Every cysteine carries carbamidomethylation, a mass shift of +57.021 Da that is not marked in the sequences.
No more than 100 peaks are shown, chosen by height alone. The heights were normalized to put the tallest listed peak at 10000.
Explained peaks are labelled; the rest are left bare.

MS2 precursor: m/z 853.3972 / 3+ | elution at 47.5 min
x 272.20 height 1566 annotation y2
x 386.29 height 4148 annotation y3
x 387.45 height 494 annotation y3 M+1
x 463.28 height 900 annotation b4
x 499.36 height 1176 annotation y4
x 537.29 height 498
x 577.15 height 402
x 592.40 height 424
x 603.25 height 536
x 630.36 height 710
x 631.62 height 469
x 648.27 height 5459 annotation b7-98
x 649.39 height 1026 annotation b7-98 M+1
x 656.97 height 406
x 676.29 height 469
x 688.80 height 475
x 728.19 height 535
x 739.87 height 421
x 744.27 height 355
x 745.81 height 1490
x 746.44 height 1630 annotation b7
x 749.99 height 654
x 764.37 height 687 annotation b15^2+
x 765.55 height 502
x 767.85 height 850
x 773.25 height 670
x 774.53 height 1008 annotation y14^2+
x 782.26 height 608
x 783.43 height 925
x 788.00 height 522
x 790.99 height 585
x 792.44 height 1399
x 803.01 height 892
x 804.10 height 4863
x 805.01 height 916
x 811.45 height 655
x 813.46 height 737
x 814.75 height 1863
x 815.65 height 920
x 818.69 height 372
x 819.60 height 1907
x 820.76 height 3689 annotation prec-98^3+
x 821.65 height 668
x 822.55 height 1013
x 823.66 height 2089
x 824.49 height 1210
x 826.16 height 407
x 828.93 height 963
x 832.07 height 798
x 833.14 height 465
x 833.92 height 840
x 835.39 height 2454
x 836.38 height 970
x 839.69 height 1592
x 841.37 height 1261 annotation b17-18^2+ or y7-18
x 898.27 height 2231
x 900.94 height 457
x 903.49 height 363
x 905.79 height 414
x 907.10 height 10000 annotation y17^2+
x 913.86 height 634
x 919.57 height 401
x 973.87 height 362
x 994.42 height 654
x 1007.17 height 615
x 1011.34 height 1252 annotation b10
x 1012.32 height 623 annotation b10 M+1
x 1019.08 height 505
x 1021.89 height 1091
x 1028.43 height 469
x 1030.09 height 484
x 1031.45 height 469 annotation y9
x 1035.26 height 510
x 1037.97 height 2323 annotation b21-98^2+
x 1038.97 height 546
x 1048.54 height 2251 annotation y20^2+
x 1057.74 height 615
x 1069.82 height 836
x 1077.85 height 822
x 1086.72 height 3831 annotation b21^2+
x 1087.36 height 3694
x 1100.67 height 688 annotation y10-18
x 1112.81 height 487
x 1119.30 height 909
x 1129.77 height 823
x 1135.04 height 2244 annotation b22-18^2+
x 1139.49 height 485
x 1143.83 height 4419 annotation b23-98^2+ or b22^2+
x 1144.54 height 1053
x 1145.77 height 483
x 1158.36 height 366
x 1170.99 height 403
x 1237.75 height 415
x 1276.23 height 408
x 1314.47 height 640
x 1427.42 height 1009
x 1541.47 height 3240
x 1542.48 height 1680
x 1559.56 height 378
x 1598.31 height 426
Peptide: S(ph)PPTPSVPPAPCTASATCSLLNPR (70%); or SPPT(ph)PSVPPAPCTASATCSLLNPR (20%)
Positional isomers that this scan does not fully resolve.
Protein: Polynucleotide 5'-hydroxyl-kinase NOL9 (Nol9, Q3TZX8) | Precursor neutral mass: 2557.170 Da

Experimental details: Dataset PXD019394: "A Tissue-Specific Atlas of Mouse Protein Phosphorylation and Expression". The sample was prepared from Mus musculus. The enzyme used for digestion was trypsin. Data were collected with CID fragmentation on LTQ Orbitrap. Fragment masses are of low resolution, good to about 0.5 m/z.